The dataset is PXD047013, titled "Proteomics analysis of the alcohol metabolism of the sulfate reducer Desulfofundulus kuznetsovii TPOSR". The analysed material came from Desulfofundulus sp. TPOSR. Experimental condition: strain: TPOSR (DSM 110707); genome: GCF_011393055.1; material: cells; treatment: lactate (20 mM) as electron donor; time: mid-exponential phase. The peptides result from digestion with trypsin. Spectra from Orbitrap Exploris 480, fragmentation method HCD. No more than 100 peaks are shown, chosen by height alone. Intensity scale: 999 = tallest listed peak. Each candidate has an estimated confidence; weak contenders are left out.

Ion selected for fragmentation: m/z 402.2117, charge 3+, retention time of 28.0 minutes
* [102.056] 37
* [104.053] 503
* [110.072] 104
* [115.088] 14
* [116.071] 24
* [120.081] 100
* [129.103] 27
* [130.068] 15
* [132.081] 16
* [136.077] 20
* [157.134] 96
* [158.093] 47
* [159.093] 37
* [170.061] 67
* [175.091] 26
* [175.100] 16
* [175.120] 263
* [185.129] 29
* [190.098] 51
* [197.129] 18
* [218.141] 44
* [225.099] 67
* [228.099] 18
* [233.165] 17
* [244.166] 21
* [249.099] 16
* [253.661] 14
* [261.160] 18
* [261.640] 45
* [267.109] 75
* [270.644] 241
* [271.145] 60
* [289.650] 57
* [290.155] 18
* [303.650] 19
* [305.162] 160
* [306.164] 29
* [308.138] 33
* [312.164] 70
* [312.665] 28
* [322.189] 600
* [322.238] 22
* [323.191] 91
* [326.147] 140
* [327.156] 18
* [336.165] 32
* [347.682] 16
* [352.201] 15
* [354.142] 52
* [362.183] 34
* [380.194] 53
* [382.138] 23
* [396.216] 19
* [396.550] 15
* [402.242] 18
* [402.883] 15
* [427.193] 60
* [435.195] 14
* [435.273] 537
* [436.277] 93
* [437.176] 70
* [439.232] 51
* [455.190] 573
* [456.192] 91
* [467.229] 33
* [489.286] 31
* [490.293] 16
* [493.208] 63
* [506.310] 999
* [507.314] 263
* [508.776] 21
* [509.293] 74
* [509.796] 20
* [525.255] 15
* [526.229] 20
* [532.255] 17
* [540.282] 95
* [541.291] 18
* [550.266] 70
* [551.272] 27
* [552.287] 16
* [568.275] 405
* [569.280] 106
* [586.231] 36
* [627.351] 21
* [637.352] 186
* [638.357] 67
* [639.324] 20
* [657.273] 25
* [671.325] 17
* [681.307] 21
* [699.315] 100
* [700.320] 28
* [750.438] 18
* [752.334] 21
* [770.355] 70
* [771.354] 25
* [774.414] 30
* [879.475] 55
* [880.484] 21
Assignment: HTSIEMAFRI (confidence 75%) / another sequence or form (confidence 25%)
Ions assigned: y3 = 435.273, y3++ = 218.141, y4 = 506.310, y4++ = 253.661, y5 = 637.352, y7 = 879.475, b3 = 326.147, b4 = 439.232, b5 = 568.275, b6 = 699.315, b7 = 770.355, y4-NH3 = 489.286, b3-H2O = 308.138, b5-H2O = 550.266, b6-H2O = 681.307, a5 = 540.282, a6 = 671.325, immonium E = 102.056, immonium M = 104.053, immonium H = 110.072, immonium F = 120.081, y3 13C = 436.277, y4-NH3 13C = 490.293, y4 13C = 507.314, b5-H2O 13C = 551.272, b5 13C = 569.280, y5 13C = 638.357, b6 13C = 700.320, b7 13C = 771.354, y7 13C = 880.484